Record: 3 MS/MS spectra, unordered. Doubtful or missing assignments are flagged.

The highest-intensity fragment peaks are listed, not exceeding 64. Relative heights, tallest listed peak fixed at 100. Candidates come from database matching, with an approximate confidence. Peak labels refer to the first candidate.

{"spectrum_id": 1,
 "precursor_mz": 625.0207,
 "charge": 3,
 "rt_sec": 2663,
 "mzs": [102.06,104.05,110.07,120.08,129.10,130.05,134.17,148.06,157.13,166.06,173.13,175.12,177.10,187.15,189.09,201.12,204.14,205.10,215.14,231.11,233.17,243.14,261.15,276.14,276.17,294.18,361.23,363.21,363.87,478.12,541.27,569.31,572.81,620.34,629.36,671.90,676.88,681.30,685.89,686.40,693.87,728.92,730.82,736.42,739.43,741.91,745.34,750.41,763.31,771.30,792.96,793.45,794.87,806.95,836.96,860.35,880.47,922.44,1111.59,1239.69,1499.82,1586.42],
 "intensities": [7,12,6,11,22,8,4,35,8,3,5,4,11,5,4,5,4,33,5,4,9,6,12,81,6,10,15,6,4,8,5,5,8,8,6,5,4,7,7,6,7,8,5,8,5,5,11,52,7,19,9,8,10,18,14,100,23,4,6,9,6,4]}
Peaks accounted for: b12 2+ (750.41) | y1 (148.06) | y14 2+ (880.47) | b13 2+ (806.95) | y2 (261.15) | immonium F (120.08) | b10-H2O (1239.69) | a2 (233.17) | b9 2+ (572.81) | y1-H2O (130.05) | b10-H2O 2+ (620.34) | b11 2+ (685.89) | immonium E (102.06) | y2-H2O (243.14) | b10 2+ (629.36) | b12 (1499.82) | b12-NH3 2+ (741.91) | b11-H2O 2+ (676.88)
Interpretation: IFKNEEINRILEIIE
Confidence in the match: 0.80
Could also be: IFKNEEINRILEILE, 0.20
Leucine and isoleucine cannot be told apart here.
Measured neutral mass: 1872.040 Da

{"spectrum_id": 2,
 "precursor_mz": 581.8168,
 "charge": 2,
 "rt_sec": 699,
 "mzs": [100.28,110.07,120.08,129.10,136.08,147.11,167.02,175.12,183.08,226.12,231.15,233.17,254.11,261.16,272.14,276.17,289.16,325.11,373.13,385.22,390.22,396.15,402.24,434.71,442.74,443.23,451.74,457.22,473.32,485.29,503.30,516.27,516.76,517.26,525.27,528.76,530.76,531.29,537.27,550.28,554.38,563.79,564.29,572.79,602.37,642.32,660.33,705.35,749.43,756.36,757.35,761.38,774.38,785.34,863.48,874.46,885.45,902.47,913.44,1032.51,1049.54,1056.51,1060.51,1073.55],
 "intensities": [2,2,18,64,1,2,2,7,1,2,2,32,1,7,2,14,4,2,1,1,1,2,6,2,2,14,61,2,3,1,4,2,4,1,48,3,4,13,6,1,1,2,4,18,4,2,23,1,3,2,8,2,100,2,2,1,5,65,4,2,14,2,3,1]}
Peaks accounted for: y6 (774.38) | y7 (902.47) | y7 2+ (451.74) | y8 2+ (525.27) | a2 (233.17) | y5 (660.33) | immonium F (120.08) | y8 (1049.54) | int FK (276.17) | y7-NH3 2+ (443.23) | y4 (531.29) | y6-NH3 (757.35) | y1 (175.12) | b2 (261.16) | y3 (402.24) | y7-NH3 (885.45) | b4 (503.30) | y2 (289.16) | y8-NH3 2+ (516.76) | y8-NH3 (1032.51) | y7-H2O 2+ (442.74) | y6-H2O (756.36) | y5-H2O (642.32) | y2-NH3 (272.14) | b6 (761.38) | y8-H2O 2+ (516.27) | int NEE (373.13) | int FKN (390.22) | b4-H2O (485.29) | y3-NH3 (385.22)
Interpretation: IFKNEEINR
Confidence in the match: 0.99
Monoisotopic mass: 1161.6142 Da
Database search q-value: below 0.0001
Taxon: Methanococcus maripaludis
Measured neutral mass: 1161.619 Da
Order taken from the database: none

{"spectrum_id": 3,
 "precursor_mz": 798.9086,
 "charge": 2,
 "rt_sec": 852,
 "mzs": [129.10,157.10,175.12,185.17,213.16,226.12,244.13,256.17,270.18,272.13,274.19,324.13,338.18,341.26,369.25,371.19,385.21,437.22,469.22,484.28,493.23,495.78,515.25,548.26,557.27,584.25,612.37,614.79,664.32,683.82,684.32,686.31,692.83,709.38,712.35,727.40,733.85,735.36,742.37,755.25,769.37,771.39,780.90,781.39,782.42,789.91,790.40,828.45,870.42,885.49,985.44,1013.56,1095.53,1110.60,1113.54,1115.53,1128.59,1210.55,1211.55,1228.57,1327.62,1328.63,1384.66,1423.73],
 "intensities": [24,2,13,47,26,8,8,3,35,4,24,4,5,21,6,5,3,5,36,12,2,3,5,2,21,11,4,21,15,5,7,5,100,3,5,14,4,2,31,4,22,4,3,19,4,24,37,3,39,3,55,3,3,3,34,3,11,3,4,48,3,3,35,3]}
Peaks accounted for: y12 2+ (692.83) | y8 (985.44) | y10 (1228.57) | a2 (185.17) | y7 (870.42) | p-NH3 2+ (790.40) | y3 (469.22) | b3 (270.18) | y12 (1384.66) | y9 (1113.54) | y13 2+ (742.37) | b2 (213.16) | p-H2O 2+ (789.91) | int VG-CO (129.10) | y6 (769.37) | y9 2+ (557.27) | y10 2+ (614.79) | a4 (341.26) | y11 2+ (664.32) | b7 (727.40) | y1 (175.12) | b5 (484.28) | b11 (1128.59) | y4 (584.25) | int DK (244.13) | y12-NH3 2+ (684.32) | b4 (369.25) | y12-H2O 2+ (683.82) | y5 (712.35) | int VGVD (371.19) | y2 (338.18) | b6 (612.37) | y10-NH3 (1211.55) | int GVD (272.13) | y13-NH3 2+ (733.85) | b10 (1013.56) | b7-H2O (709.38) | y10-H2O (1210.55) | int VGV (256.17) | y9-H2O (1095.53) | b8 (828.45) | y9-H2O 2+ (548.26) | int VG (157.10) | y8 2+ (493.23)
Interpretation: LVGVDKDTGKDMYR
Confidence in the match: 0.99
Monoisotopic mass: 1595.7977 Da
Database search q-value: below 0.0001
Taxon: Methanococcus maripaludis
Measured neutral mass: 1595.803 Da
Order taken from the database: none

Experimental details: Organisms in this study: Nitratidesulfovibrio vulgaris str. Hildenborough and Methanococcus maripaludis S2. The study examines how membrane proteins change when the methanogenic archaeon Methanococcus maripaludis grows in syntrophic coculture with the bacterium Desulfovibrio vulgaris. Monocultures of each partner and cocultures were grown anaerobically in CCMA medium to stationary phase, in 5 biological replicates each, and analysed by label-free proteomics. Sample details: treatment: monoculture; material: whole cells; medium: CCMA medium, anaerobic, 37 °C; time: stationary phase. Protein digestion was performed with trypsin. The instrument in this experiment was Orbitrap Exploris 480; ions were fragmented by HCD.